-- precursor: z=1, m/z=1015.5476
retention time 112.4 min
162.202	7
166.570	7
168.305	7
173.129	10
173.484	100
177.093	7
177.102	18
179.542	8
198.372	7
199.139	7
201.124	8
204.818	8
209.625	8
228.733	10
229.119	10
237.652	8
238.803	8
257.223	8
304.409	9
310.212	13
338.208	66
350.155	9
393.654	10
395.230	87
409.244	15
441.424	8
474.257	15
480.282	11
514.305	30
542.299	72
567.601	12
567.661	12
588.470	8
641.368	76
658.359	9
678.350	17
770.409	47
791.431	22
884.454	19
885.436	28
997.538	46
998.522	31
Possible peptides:
1) (pyro)-QILGFVENL, 99%
Modifications: cyclisation to pyroglutamate on the N-terminus
Elemental formula: C48H74N10O14
Precursor mass error: +1.7 ppm
Matched intensity: 61%
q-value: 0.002
Protein: Focadhesin (FOCAD, Q5VW36)
Protein positions: 1481-1489
Fragment ions: internal VE-CO = 201.124 | internal VE = 229.119 | a3 = 310.212 | b3 = 338.208 | b4 = 395.230 | y4 = 474.257 | a5 = 514.305 | b5 = 542.299 | b6 = 641.368 | y6 = 678.350 | b7 = 770.409 | y7 = 791.431 | b8 = 884.454 | p-H2O = 997.538 | p-NH3 = 998.522

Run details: The origin of the sample is Homo sapiens. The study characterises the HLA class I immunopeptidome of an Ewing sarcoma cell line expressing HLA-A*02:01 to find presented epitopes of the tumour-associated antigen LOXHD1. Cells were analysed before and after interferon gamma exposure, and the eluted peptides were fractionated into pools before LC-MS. Recorded for this sample: run type: fraction series; strain: SK-N-MC expressing HLA-A*02:01; material: cells; health: Ewing sarcoma; treatment: interferon gamma; dose: 100 IU/mL; time: 24 h; extract: HLA class I peptides (bb7.2 immunoprecipitation); fraction: 5. The spectra come from peptides that were not subjected to protease digestion. Run on Orbitrap Fusion, fragmented with HCD.